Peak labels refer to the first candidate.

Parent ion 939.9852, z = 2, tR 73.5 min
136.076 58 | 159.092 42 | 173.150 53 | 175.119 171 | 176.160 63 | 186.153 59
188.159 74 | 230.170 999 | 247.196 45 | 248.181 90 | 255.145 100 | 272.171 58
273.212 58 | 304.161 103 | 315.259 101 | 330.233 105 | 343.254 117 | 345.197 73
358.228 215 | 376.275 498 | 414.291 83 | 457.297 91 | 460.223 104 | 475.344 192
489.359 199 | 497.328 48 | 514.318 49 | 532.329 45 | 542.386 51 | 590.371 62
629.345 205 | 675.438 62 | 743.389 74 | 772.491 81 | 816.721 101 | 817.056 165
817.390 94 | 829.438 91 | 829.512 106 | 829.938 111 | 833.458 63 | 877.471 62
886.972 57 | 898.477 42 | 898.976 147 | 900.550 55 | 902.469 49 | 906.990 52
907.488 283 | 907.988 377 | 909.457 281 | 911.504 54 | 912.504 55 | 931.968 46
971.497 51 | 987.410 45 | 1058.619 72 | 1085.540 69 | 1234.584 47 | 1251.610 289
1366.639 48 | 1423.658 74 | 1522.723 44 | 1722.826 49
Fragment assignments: 175.119 -> y_1 +R; 272.171 -> y_2 +P; 909.457 -> y_7; 1251.610 -> y_10 +NID; 358.228 -> b_1 +[TMT6plex]-Q; 457.297 -> b_2 +V; 514.318 -> b_3 +G; 255.145 -> y_2-NH3; 1234.584 -> y_10-NH3; 330.233 -> a_1; 136.076 -> imm Y; 230.170 -> intact tag
Possible sequences:
1. [TMT6plex]-QVGNNIDNYVNFPR, probability 0.99
PTMs: a TMT 6/10/11-plex tag on the N-terminus
Elemental formula: C80[13C]4H128N23[15N]O25
Monoisotopic mass: 1877.9587 Da
Precursor mass error: -1.5 ppm
Backbone bonds with an ion: 7 of 13
Protein's organism: Drosophila melanogaster
Precursor neutral mass: 1877.956 Da
Order not shown by the fragments: N5-D7, N8-F12

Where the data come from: The sample is from Drosophila melanogaster. Thoraces (50 per sample) homogenised in 8 M urea, LysC/trypsin digestion, TMT 10-plex labelling, pooled, basic pH reverse-phase fractionation, acidic pH C18 nanoLC-MS/MS on Orbitrap Fusion, data-dependent HCD. Sample conditions: run type: fraction series; strain: w1118; material: thorax (skeletal muscle), male; mixed conditions: age 1 week and 8 weeks; fraction: 13. Digest: trypsin. Instrument = Orbitrap Fusion; fragmentation = HCD.